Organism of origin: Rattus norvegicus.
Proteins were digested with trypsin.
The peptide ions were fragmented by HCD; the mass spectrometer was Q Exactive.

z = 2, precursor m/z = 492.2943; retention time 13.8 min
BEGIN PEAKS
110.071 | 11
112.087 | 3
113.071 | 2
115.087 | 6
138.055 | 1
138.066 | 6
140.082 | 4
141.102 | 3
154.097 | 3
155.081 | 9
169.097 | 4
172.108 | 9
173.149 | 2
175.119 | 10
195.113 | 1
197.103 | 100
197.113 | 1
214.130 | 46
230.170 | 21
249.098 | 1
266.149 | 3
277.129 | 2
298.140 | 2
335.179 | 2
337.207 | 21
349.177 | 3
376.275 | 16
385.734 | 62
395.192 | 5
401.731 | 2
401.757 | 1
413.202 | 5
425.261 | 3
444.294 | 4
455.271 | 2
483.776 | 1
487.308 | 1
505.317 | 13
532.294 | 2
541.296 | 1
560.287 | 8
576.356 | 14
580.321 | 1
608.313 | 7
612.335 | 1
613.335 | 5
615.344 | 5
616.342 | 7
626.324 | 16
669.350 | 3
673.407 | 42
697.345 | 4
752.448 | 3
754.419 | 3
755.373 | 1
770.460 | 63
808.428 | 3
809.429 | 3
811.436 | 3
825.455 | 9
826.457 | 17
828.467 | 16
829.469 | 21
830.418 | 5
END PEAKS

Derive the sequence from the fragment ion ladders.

Charge 2+ and m/z 492.2943 put the neutral mass of the precursor at 982.574 Da.

y series from the C-terminal end, starting value H2O + H+ (19.018):
y1 376.275: +357.257 = K(+229.16)
y2 505.317: +129.042 = E
y3 576.356: +71.039 = A
y4 673.407: +97.051 = P
y5 770.460: +97.053 = P
Delta mass, final y ion to intact peptide (MH+): 213.12 = a gap, perhaps G + R, or N + V

Starting from a proton (1.007), the b series reads from the N-terminus:
b2 214.130: +213.123 = a gap, perhaps G + R, or N + V
b 608.313: +394.183 = a gap, left open
Taking water and the last b ion from MH+ leaves 357.26 = K(+229.16)

That gives {213.123}PPAEK[+229.1629]; these steps do not settle the rest.

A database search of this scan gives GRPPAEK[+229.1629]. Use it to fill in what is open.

GR weighs 213.123, for the gap of 213.123.
Whole peptide: calculated 982.576 Da, measured 982.574.

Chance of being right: 95%
Peak identities:
mz,ion
112.087,immonium R-NH3
141.102,internal-PA-CO
169.097,internal-PA
195.113,internal-PP
197.103,b2-NH3
214.130,b2
230.170,whole tag
266.149,internal-PPA
298.140,internal-PAE
337.207,y4 2+
376.275,y1
385.734,y5 2+
395.192,internal-PPAE
455.271,y6-NH3 2+
487.308,y2-H2O
505.317,y2
576.356,y3
580.321,a6
608.313,b6
673.407,y4
752.448,y5-H2O
770.460,y5